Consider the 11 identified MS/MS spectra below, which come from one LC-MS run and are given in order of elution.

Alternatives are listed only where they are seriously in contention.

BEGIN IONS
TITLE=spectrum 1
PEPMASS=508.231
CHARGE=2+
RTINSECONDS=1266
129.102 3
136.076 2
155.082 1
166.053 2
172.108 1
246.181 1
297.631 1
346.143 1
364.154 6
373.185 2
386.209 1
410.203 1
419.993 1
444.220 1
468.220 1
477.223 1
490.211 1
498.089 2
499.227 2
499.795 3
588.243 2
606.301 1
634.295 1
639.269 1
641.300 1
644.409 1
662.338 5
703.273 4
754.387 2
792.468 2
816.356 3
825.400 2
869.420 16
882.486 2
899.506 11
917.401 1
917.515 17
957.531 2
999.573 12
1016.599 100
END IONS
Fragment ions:
- y1, 166.053
- a2, 172.108
- y3-H2O, 346.143
- y3, 364.154
- b4-H2O, 410.203
- precursor-H2O^2+, 499.227
- y5, 588.243
- b6-H2O, 634.295
- y6-CH4SO, 639.269
- y6, 703.273
- y7, 816.356
Best match: QALDSHPTM(ox), very likely, 90%
Observed mass: 1014.447 Da
Residues whose order the peaks leave open: Q1-A2, S5-H6, P7-T8

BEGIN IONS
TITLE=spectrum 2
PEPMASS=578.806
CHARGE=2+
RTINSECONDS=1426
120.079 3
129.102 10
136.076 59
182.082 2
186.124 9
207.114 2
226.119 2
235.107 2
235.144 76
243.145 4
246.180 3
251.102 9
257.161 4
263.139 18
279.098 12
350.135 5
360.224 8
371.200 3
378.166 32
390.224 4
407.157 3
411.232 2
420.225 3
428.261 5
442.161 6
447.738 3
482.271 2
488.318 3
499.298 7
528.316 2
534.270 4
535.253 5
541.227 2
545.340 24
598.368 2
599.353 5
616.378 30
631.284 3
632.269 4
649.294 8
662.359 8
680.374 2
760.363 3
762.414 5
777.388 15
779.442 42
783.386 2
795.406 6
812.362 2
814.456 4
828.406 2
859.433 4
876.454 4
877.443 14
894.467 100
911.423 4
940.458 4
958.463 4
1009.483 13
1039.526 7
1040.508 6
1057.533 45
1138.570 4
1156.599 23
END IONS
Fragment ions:
- immonium Y, 136.076
- GK internal, 186.124
- YA-CO internal, 207.114
- YA internal, 235.107
- a2, 235.144
- KN internal, 243.145
- y2, 246.180
- YD-CO internal, 251.102
- AGK internal, 257.161
- b2, 263.139
- YD internal, 279.098
- DYA internal, 350.135
- y3, 360.224
- b3, 378.166
- y7^2+, 390.224
- DYAG internal, 407.157
- YAGK internal, 420.225
- GKNK internal, 428.261
- YDY internal, 442.161
- y8^2+, 447.738
- y4, 488.318
- y5-NH3, 528.316
- b4, 541.227
- y5, 545.340
- y6-NH3, 599.353
- y6, 616.378
- y7-NH3, 762.414
- y7, 779.442
- y8-H2O, 876.454
- y8-NH3, 877.443
- y8, 894.467
- b8, 911.423
- b9, 1039.526
- y9-NH3, 1040.508
- y9, 1057.533
- precursor, 1156.599
Best match: VYDYAGKNKV, near certain, 99%
Observed mass: 1155.597 Da
Residues whose order the peaks leave open: none

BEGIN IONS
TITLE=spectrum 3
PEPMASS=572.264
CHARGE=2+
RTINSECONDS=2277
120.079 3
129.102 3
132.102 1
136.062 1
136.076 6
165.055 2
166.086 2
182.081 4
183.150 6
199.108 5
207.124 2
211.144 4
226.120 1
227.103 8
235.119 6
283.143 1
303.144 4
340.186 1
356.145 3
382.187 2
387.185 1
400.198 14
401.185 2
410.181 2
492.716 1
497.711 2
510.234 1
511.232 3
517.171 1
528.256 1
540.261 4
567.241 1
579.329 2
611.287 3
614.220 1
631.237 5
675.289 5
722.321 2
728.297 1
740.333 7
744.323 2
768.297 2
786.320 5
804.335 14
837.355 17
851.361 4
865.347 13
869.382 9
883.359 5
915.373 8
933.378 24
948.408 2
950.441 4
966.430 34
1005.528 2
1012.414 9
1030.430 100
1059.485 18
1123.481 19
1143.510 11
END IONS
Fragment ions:
- immonium F, 120.079
- y1, 166.086
- a2, 183.150
- PE-CO internal, 199.108
- PH-CO internal, 207.124
- b2, 211.144
- QP internal, 226.120
- PE internal, 227.103
- PH internal, 235.119
- y2, 303.144
- b3, 340.186
- PEE internal, 356.145
- y3-H2O, 382.187
- y3, 400.198
- y4-NH3, 511.232
- y4, 528.256
- precursor-CH4SO^2+, 540.261
- PEEM(ox)Q internal, 631.237
- y5, 675.289
- PEEM(ox)QP internal, 728.297
- y6-CH4SO, 740.333
- b6, 744.323
- y6-H2O, 786.320
- y6, 804.335
- y7-CH4SO, 869.382
- y7-H2O, 915.373
- y7, 933.378
- y8-CH4SO, 966.430
- y8-H2O, 1012.414
- y8, 1030.430
- precursor, 1143.510
Best match: LPEEM(ox)QPHF, near certain, 99%
Observed mass: 1142.513 Da
Residues whose order the peaks leave open: none

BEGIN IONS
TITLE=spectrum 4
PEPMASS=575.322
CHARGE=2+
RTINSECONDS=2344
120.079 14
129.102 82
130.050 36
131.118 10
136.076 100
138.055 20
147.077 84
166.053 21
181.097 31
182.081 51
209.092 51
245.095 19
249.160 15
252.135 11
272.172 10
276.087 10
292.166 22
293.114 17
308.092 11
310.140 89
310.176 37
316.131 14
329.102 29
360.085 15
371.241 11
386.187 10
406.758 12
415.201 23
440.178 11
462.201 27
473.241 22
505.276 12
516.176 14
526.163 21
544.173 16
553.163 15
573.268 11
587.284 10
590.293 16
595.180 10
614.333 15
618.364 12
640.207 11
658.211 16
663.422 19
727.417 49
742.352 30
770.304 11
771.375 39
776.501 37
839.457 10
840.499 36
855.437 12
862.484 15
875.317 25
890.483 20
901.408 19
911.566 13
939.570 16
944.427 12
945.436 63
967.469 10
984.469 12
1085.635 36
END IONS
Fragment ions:
- y1-NH3, 130.050
- immonium Y, 136.076
- y1, 147.077
- b2-CH4SO, 181.097
- b2, 245.095
- b3-CH4SO, 252.135
- y2-NH3, 293.114
- y2, 310.140
- b3, 316.131
- b4, 415.201
- b6, 614.333
- b7-CH4SO, 663.422
- b7, 727.417
- b8-CH4SO, 776.501
- b8, 840.499
- b9-CH4SO, 939.570
Best match: M(ox)PAVKAIIYQ, near certain, 99%
Observed mass: 1148.629 Da
Residues whose order the peaks leave open: M1-P2, K5-A6

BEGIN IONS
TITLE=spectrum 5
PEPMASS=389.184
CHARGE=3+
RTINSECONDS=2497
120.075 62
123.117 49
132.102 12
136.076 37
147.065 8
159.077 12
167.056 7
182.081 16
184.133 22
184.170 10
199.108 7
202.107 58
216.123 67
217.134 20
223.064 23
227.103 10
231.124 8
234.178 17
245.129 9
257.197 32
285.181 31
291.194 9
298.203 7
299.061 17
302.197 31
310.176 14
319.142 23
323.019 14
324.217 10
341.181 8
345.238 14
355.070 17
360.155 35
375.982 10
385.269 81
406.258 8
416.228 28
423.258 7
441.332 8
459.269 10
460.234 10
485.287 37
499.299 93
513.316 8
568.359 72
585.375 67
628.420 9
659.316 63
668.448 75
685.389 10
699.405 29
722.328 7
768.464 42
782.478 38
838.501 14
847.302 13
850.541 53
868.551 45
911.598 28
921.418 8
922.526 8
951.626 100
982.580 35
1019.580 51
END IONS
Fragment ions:
- immonium Y, 136.076
- y1, 182.081
- a2, 217.134
- b2, 245.129
- y2, 319.142
- y5, 659.316
- y7, 921.418
Best match: FPFDPDKHY, very likely, 90%
Observed mass: 1164.530 Da
Residues whose order the peaks leave open: F1-P2, F3-D4, P5-K7

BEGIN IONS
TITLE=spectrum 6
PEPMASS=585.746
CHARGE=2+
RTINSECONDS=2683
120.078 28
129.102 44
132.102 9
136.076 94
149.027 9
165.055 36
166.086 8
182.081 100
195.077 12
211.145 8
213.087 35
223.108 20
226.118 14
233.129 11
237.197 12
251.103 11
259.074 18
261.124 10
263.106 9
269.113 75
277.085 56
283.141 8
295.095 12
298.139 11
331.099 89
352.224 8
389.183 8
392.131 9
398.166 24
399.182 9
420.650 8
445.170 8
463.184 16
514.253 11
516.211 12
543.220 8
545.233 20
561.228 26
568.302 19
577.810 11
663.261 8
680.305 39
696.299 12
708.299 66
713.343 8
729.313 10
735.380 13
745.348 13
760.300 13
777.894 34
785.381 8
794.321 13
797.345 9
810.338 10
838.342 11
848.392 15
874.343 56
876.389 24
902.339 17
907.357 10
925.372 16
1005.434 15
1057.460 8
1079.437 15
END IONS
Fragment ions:
- immonium Y, 136.076
- a2, 233.129
- b2, 261.124
- y2-H2O, 277.085
- PQG internal, 283.141
- y2, 295.095
- PAE internal, 298.139
- b3, 389.183
- PQGD internal, 398.166
- y4-H2O, 445.170
- y4, 463.184
- b5-H2O, 543.220
- PQGDF internal, 545.233
- b5, 561.228
- a6, 680.305
- b6, 708.299
- a8, 848.392
- b8, 876.389
- b9, 1005.434
Best match: YPQGDFPAEM(ox), near certain, 99%
Observed mass: 1169.477 Da
Residues whose order the peaks leave open: Y1-P2, G4-D5, P7-A8

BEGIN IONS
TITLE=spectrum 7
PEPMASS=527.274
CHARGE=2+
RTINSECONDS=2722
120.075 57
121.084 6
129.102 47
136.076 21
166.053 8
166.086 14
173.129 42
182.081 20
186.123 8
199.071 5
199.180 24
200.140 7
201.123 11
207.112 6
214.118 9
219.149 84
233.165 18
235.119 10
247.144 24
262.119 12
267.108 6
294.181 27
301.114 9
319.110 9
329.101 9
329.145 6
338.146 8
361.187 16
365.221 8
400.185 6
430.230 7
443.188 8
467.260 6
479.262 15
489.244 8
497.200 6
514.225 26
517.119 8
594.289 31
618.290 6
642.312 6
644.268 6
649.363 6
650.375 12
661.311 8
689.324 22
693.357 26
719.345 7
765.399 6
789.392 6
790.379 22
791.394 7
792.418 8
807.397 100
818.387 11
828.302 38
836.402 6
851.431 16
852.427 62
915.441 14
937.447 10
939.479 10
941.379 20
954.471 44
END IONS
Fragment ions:
- y1, 166.086
- a2, 219.149
- b2, 247.144
- y2, 294.181
- DNA internal, 301.114
- NVD internal, 329.145
- b3, 361.187
- y3, 365.221
- VDNA internal, 400.185
- NVDN internal, 443.188
- y4, 479.262
- y5, 594.289
- b6, 689.324
- y6, 693.357
- y7-H2O, 789.392
- y7-NH3, 790.379
- y7, 807.397
- y8-NH3, 937.447
- y8, 954.471
Best match: VFNVDNAKF, near certain, 99%
Observed mass: 1052.533 Da
Residues whose order the peaks leave open: none

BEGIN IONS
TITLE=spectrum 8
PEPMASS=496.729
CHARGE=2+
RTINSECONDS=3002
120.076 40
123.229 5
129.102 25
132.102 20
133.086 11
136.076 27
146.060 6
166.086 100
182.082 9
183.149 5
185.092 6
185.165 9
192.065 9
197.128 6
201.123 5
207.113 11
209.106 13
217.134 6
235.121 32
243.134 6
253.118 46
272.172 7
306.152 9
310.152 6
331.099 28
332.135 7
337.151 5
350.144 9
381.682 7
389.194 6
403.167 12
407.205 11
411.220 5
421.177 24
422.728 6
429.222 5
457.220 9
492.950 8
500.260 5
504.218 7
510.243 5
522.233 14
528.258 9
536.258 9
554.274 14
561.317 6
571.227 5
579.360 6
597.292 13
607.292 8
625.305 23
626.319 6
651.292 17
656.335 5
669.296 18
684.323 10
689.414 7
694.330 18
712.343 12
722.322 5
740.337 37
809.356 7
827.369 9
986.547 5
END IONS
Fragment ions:
- y1, 166.086
- a2, 185.092
- PH internal, 235.121
- y2, 253.118
- HAT internal, 310.152
- b3-H2O, 332.135
- b3, 350.144
- y7-H2O^2+, 381.682
- b4-H2O, 403.167
- PHAT internal, 407.205
- b4, 421.177
- HATF internal, 457.220
- b5-H2O, 504.218
- b5, 522.233
- PHATF internal, 554.274
- y6-H2O, 625.305
- b6-H2O, 651.292
- b6, 669.296
- a7, 712.343
- b7-H2O, 722.322
- b7, 740.337
- b8-H2O, 809.356
- b8, 827.369
Best match: DPHATFASF, near certain, 99%
Observed mass: 991.443 Da
Residues whose order the peaks leave open: D1-H3

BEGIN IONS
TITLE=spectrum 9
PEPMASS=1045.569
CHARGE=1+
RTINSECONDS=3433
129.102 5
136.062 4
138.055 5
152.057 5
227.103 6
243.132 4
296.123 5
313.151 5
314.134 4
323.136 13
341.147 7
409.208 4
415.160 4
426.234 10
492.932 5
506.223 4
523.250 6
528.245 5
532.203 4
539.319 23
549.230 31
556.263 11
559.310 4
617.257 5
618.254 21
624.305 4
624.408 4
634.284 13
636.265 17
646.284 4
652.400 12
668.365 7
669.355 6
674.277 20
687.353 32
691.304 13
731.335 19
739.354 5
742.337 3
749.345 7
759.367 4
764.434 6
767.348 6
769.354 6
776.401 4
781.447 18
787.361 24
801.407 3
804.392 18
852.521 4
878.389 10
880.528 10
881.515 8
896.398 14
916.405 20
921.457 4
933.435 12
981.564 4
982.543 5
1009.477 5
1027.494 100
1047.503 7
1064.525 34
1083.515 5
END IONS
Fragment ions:
- b4-NH3, 409.208
- b4, 426.234
- b5, 539.319
- a6, 624.408
- b6, 652.400
- b7, 781.447
- precursor-CH4SO, 981.564
Best match: IPSQILEVM(ox), very likely, 90%
Observed mass: 1044.562 Da
Residues whose order the peaks leave open: I1-Q4, V8-M9

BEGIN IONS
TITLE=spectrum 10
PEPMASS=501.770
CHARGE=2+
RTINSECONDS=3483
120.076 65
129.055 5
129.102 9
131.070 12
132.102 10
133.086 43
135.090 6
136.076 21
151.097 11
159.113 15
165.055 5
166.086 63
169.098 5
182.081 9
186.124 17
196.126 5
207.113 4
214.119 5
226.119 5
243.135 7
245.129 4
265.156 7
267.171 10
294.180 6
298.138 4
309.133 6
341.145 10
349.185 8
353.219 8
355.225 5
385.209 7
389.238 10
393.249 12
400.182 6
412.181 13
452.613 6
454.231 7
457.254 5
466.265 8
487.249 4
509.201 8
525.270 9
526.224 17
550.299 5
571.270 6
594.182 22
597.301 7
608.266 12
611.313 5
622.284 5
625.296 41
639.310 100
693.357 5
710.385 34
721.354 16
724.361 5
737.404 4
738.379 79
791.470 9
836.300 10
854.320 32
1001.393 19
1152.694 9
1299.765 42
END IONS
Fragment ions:
- y1, 166.086
- y2, 265.156
- PQD internal, 341.145
- DANV internal, 400.182
- PQDA internal, 412.181
- b4, 454.231
- b5, 525.270
- PQDAN internal, 526.224
- a6, 611.313
- b6-NH3, 622.284
- PQDANV internal, 625.296
- b6, 639.310
- a7, 710.385
- b7-NH3, 721.354
- b7, 738.379
Best match: IPQDANVVF, near certain, 99%
Observed mass: 1001.525 Da
Residues whose order the peaks leave open: I1-D4

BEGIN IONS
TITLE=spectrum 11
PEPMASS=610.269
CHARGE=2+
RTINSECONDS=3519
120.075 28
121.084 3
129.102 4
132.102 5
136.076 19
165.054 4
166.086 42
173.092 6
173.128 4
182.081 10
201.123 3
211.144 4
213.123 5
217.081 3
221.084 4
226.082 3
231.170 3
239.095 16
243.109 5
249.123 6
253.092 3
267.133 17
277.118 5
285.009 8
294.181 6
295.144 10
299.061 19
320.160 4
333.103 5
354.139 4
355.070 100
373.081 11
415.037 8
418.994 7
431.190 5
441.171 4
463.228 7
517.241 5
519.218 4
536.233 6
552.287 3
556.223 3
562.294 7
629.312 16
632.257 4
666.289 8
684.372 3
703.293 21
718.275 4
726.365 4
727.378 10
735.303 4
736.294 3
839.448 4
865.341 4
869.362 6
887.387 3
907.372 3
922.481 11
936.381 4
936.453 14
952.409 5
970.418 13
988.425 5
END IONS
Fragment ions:
- y1, 166.086
- y2-H2O, 249.123
- y2, 267.133
- b2, 295.144
- y3-H2O, 320.160
- y5-H2O, 536.233
- b5, 666.289
- b6-H2O, 735.303
- b6-NH3, 736.294
- b7-NH3, 865.341
- y8-H2O, 907.372
- b8-NH3, 936.381
Best match: FFENQSEATF, very likely, 90%
Observed mass: 1218.523 Da
Residues whose order the peaks leave open: E3-Q5, S6-A8

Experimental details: Origin (species): Homo sapiens. Recorded for this sample: strain: C1R.B*35:01; material: B-lymphoblastoid cells; genotype: transfected with HLA-B*35:01; treatment: uninfected; extract: HLA class I peptides immunopurified with W6/32 antibody; fraction: pool 9. There was no protease digestion in this experiment. Tandem mass spectra were obtained on Q Exactive.